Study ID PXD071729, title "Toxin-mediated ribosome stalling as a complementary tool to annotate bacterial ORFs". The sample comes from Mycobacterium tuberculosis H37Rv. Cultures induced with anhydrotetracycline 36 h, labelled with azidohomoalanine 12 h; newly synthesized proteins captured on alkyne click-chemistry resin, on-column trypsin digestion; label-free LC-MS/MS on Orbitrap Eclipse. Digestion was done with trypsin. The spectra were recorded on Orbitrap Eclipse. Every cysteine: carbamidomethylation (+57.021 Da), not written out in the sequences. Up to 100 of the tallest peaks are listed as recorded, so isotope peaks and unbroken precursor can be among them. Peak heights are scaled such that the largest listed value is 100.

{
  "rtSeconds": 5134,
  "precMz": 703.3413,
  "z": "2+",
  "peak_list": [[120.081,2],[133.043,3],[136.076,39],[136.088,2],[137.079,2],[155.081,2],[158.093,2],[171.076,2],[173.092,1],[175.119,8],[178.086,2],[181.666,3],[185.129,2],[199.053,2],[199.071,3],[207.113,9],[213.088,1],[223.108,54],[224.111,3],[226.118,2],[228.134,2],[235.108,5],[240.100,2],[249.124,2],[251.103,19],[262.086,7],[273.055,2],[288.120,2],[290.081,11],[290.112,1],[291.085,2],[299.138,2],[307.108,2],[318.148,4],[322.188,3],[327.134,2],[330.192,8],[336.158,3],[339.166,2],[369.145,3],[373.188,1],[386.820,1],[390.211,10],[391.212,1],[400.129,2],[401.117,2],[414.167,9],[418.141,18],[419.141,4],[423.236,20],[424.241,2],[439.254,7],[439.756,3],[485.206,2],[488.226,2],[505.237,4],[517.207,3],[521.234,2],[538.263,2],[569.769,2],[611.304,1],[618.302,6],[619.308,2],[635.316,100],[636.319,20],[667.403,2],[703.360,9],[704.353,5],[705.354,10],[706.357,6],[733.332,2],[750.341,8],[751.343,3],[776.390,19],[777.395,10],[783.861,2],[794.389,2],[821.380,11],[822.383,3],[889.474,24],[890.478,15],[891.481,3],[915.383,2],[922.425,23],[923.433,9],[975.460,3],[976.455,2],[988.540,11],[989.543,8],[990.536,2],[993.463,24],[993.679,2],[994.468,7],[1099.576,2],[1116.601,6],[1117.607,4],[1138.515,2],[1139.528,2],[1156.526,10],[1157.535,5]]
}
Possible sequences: {"CEQVLASIDTNR": 0.99}
PTMs: only the fixed ones | Molecular formula: C56H96N18O22S | Precursor error: +0.9 ppm | Share of listed intensity explained: 28% | Bond coverage: 8 of 11 | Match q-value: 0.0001 | Neutral mass: 1404.668 Da | Order taken from the database: C1-E2, S7-I8, T10-N11
Peak annotations: 889.474 y8, 776.390 y7, 418.141 b3, 890.478 y8 iso1, 290.081 b2, 988.540 y9, 777.395 y7 iso1, 705.354 y6, 390.211 y3, 175.119 y1, 989.543 y9 iso1, 262.086 a2, 706.357 y6 iso1, 1116.601 y10, 1117.607 y10 iso1, 505.237 y4, 419.141 b3 iso1, 517.207 b4, 133.043 a1, 891.481 y8 iso2, 1099.576 y10-NH3, 291.085 b2 iso1, 401.117 b3-NH3, 400.129 b3-H2O, 158.093 y1-NH3, 391.212 y3 iso1
Looks chimeric with: SYYATADPDTFR (2+), giving 251.103 b2, 322.188 y2, 414.167 b3, 423.236 y3, 485.206 b4, 538.263 y4, 635.316 y5, 750.341 y6, 821.380 y7, 922.425 y8, 993.463 y9, 1156.526 y10